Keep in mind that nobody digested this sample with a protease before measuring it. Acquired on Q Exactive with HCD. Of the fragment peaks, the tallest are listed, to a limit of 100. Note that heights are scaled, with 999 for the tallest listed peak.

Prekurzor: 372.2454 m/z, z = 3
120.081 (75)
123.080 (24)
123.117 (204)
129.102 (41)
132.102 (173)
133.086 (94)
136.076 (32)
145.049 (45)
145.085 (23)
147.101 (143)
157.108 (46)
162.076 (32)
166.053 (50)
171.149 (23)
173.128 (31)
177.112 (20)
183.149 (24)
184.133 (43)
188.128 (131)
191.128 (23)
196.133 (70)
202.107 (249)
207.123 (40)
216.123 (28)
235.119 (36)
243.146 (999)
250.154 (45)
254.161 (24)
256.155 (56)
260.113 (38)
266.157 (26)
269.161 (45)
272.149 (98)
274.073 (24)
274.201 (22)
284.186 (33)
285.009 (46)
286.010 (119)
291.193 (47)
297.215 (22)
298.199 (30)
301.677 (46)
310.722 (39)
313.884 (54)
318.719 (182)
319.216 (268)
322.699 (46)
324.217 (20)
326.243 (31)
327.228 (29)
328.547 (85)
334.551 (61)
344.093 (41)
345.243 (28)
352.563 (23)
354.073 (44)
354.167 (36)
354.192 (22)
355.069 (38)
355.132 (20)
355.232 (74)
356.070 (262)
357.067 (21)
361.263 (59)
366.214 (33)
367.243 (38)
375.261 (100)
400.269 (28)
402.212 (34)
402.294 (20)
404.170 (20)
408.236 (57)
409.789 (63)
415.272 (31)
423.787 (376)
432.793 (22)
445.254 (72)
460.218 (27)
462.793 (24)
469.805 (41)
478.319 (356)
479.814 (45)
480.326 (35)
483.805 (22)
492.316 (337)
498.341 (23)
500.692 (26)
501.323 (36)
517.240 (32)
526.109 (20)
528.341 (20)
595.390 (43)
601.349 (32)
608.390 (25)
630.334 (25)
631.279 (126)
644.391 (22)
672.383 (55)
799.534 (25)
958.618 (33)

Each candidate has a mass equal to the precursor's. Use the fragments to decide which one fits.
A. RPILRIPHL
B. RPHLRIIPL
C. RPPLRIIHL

Final answer: A, RPILRIPHL. Tally of matched b and y ions: 12 for A, 5 for B and 8 for C.

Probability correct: 99%
Identified fragments:
132.102: y_1+
254.161: b_2+
269.161: y_2+
318.719: b_5++
366.214: y_3+
367.243: b_3+
375.261: b_6++
415.272: b_7-NH3++
423.787: b_7++
479.814: y_8++
480.326: b_4+
483.805: b_8-NH3++
492.316: b_8++
958.618: y_8+